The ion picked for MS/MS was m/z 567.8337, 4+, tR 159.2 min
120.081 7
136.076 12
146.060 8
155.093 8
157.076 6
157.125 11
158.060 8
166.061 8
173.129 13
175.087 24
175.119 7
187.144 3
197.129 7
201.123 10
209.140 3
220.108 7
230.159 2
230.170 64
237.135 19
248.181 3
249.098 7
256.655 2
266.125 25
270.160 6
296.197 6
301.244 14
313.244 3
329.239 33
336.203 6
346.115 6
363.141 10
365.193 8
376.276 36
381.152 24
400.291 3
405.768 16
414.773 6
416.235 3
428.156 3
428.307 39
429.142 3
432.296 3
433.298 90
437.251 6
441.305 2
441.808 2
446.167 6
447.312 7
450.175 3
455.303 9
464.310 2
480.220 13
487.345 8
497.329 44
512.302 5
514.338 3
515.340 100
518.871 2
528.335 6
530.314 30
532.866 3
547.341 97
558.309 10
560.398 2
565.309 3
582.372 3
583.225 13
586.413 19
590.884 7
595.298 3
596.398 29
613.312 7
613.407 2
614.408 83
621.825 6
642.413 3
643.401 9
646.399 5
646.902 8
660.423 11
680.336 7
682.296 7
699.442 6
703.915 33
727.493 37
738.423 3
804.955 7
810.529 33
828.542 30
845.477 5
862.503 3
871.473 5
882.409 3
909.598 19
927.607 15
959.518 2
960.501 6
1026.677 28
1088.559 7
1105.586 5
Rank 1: [TMT6plex]-VVSVLTVVHQDW[Oxidation]LNGK[TMT6plex]
Estimated confidence: highly likely
Modified residues: a TMT 6/10/11-plex tag on the N-terminus, oxidation on W12 and a TMT 6/10/11-plex tag on K16; Chemical formula: C98[13C]8H172N24[15N]2O28; Precursor mass error: +0.6 ppm; Bonds covered: 15 of 15; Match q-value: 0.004; Species: Homo sapiens; Stretches of unproven order: none
Labelled peaks: 173.129 int. TV-CO, 201.123 int. TV, 209.140 int. VH-CO, 230.170 tag ion, 237.135 int. VH, 266.125 int. HQ, 301.244 a1+, 329.239 b1+, 336.203 int. VVH, 365.193 int. VHQ, 376.276 y1+, 381.152 int. HQD, 428.307 b2+, 433.298 y2+, 437.251 int. TVVH, 446.167 int. QDW[Oxidation], 480.220 int. VHQD, 487.345 a3+, 497.329 b3-H2O+, 515.340 b3+, 530.314 y3-NH3+, 547.341 y3+, 582.372 b9++, 583.225 int. HQDW[Oxidation], 586.413 a4+, 596.398 b4-H2O+, 613.312 y8-NH3++, 614.408 b4+, 621.825 y8++, 642.413 y4-H2O+, 643.401 y4-NH3+, 646.399 b10++, 660.423 y4+, 703.915 b11++, 727.493 b5+, 804.955 b12++, 810.529 b6-H2O+, 828.542 b6+, 845.477 y5-NH3+, 862.503 y5+, 909.598 b7-H2O+, 927.607 b7+, 959.518 y6-H2O+, 960.501 y6-NH3+, 1026.677 b8+, 1088.559 y7-NH3+, 1105.586 y7+

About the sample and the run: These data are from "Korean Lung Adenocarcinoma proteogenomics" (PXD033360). The sample was prepared from Homo sapiens. Conditions of this sample: material: lung tissue; clinical group: never-smoker lung adenocarcinoma without EGFR or ALK alteration; extract: tryptic peptides, high-pH reversed-phase fraction, global proteome; fraction: 3. The enzyme used for digestion was trypsin. Mass spectrometer: Q Exactive. Fragmentation method: HCD.